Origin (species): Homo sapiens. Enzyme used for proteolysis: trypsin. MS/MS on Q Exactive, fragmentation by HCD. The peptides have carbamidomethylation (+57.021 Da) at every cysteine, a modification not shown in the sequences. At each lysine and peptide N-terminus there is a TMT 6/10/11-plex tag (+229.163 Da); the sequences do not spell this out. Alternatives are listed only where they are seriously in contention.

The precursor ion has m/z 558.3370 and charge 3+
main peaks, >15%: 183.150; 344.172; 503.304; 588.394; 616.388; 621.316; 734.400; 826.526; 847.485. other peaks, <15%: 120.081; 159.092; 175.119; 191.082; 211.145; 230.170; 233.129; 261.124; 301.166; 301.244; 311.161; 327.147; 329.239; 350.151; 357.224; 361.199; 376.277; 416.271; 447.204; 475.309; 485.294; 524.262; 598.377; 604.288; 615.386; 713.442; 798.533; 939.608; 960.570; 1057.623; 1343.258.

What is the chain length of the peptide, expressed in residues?
Residues: 12.

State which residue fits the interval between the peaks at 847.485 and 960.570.
It works out to 113.085, which fits leucine or isoleucine (L/I) (residue mass 113.084).

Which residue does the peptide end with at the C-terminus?
R, arginine.

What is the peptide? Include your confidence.
VSSLPLLLPYWR 0.99

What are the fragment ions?
159.092 immonium W, 175.119 y(1), 183.150 internal-LP-CO, 211.145 internal-LP, 230.170 intact tag, 233.129 internal-PY-CO, 261.124 internal-PY, 301.244 a(1), 311.161 y(4)++, 329.239 b(1), 344.172 y(2)-NH3, 350.151 internal-YW, 361.199 y(2), 416.271 b(2), 447.204 internal-PYW, 475.309 a(3), 485.294 b(3)-H2O, 503.304 b(3), 524.262 y(3), 588.394 a(4), 598.377 b(4)-H2O, 604.288 y(4)-NH3, 616.388 b(4), 621.316 y(4), 713.442 b(5), 734.400 y(5), 798.533 a(6), 826.526 b(6), 847.485 y(6), 939.608 b(7), 960.570 y(7), 1057.623 y(8)

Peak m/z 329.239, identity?
m/z 329.239 is labelled b(1), which refers to the first residue (V), charge 1+.

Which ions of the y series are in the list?
y1, y2, y3, y4, y5, y6, y7 and y8.

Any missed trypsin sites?
Count: 0.